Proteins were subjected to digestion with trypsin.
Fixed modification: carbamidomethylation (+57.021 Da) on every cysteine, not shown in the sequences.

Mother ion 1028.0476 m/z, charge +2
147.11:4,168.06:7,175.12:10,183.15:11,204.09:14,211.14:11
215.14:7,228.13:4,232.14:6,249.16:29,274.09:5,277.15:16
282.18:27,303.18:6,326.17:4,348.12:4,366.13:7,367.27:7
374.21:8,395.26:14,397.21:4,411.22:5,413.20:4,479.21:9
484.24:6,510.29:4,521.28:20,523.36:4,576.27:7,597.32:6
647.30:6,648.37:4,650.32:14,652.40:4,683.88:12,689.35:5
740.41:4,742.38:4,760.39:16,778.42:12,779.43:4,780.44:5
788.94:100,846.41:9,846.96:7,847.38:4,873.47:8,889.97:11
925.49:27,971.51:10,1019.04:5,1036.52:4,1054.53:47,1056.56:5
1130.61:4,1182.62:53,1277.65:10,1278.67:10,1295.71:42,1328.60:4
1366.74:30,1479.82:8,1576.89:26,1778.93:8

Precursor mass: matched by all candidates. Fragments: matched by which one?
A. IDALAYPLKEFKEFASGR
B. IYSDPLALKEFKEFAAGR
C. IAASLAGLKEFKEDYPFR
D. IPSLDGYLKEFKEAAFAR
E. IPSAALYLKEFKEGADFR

The answer is B. b and y ion matches: 3 for A, 26 for B, 2 for C, 3 for D and 3 for E.

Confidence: 99%
Fragment assignments: 175.12 is y1 | 183.15 is internal-PL-CO | 211.14 is internal-PL | 232.14 is y2 | 249.16 is a2 | 277.15 is b2 | 282.18 is internal-PLA | 303.18 is y3 | 326.17 is internal-DPL | 348.12 is internal-YSD-H2O | 366.13 is internal-YSD | 374.21 is y4 | 395.26 is internal-PLAL | 397.21 is internal-DPLA | 479.21 is b4 | 521.28 is y5 | 523.36 is internal-PLALK | 576.27 is b5 | 650.32 is y6 | 652.40 is internal-PLALKE | 683.88 is y12²⁺ | 689.35 is b6 | 742.38 is b7-H2O | 760.39 is b7 | 778.42 is y7 | 788.94 is y14²⁺ | 873.47 is b8 | 889.97 is y16²⁺ | 925.49 is y8 | 971.51 is y17²⁺ | 1019.04 is parent-H2O²⁺ | 1036.52 is y9-H2O | 1054.53 is y9 | 1130.61 is b10 | 1182.62 is y10 | 1278.67 is y11-NH3 | 1295.71 is y11 | 1366.74 is y12 | 1479.82 is y13 | 1576.89 is y14 | 1778.93 is y16